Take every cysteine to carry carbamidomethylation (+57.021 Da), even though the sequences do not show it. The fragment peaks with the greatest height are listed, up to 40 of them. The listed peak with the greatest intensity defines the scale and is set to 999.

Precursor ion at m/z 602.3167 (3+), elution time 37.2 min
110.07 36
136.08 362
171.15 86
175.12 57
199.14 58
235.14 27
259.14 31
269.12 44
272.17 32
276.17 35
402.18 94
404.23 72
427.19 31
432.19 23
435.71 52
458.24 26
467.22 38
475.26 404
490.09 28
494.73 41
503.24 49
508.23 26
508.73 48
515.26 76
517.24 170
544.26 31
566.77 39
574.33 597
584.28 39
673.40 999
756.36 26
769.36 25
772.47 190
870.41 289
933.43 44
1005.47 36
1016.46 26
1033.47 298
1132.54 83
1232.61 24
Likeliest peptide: TYHLSPGNYVVVAQTR
P(correct): 0.99
Calculated monoisotopic mass: 1803.9268 Da
Mass error: +0.8 ppm
Bonds covered: 11 of 15
Source protein: Calpain-13 (CAPN13, Q6MZZ7)
Protein positions: 448-463
Organism: Homo sapiens
Neutral mass: 1803.928 Da
Peak annotations: 175.12 = y1, 276.17 = y2, 404.23 = y3, 475.26 = y4, 574.33 = y5, 673.40 = y6, 772.47 = y7, 402.18 = b3, 515.26 = b4, 756.36 = b7, 870.41 = b8, 435.71 = b8++, 1033.47 = b9, 517.24 = b9++, 1132.54 = b10, 566.77 = b10++, 259.14 = y2-NH3, 458.24 = y4-NH3, 584.28 = b5-H2O, 427.19 = b8-NH3++, 508.23 = b9-H2O++, 508.73 = b9-NH3++, 1005.47 = a9, 171.15 = int VV-CO, 199.14 = int VV, 269.12 = int PGN, 432.19 = int PGNY, 110.07 = immonium H, 136.08 = immonium Y

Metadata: Organism of origin: Homo sapiens. Method used for fragmentation: HCD.